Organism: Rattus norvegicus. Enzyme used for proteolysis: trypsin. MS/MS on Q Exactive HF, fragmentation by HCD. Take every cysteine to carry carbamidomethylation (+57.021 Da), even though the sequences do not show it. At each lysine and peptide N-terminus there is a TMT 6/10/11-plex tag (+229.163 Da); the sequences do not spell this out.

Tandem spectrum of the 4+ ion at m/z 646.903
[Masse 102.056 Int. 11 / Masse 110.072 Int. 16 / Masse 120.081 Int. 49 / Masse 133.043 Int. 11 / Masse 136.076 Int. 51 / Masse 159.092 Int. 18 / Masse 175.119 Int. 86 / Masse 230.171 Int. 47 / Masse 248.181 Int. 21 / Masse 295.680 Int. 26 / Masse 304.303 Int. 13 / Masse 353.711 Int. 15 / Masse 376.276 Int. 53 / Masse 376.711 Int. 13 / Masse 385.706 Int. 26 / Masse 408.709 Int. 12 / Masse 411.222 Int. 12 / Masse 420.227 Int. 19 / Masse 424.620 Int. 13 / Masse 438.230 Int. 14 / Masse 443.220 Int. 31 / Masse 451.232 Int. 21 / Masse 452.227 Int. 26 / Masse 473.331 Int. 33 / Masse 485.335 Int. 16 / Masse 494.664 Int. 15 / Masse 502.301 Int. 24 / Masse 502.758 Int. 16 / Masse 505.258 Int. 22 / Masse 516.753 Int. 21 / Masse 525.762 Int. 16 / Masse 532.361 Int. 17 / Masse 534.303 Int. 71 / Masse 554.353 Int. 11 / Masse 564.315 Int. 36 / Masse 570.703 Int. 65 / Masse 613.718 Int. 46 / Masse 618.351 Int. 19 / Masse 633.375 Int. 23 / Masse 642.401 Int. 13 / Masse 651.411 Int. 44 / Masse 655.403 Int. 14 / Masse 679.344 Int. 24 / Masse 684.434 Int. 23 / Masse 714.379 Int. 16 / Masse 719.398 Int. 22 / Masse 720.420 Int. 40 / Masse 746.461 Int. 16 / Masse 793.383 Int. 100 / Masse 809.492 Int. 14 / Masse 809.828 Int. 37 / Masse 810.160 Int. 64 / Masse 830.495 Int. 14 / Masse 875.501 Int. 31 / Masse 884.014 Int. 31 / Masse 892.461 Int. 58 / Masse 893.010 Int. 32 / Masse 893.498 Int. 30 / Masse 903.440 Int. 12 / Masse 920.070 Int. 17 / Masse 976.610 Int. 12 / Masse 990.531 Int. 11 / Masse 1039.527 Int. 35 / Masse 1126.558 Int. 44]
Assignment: KNVNKPLLDEIVPVYR
Reliability: secure, 99%
Calculated mass: 2583.5721 Da
Bonds covered: 8 of 15
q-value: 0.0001
Source protein: Golgi resident protein GCP60 (Acbd3, Q7TNY6)
Position in protein: 467-482
Neutral mass: 2583.583 Da
Order not shown by the fragments: K1-K5, P6-L7, P13-Y15
Fragment assignments: y1 = 175.119; y4 = 534.303; b9^3 = 570.703; imm(Y) = 136.076; whole tag = 230.171; b10^3 = 613.718; b11^3 = 651.411; y7 = 875.501; y13-H2O^2 = 884.014; b12^3 = 684.434; y5 = 633.375; y3-NH3 = 420.227; b8^3 = 532.361; b10^2 = 920.070; y6 = 746.461; b7^3 = 494.664; precursor-H2O^4 = 642.401; b5^3 = 424.620; b11^2 = 976.610; imm(E) = 102.056; y8 = 990.531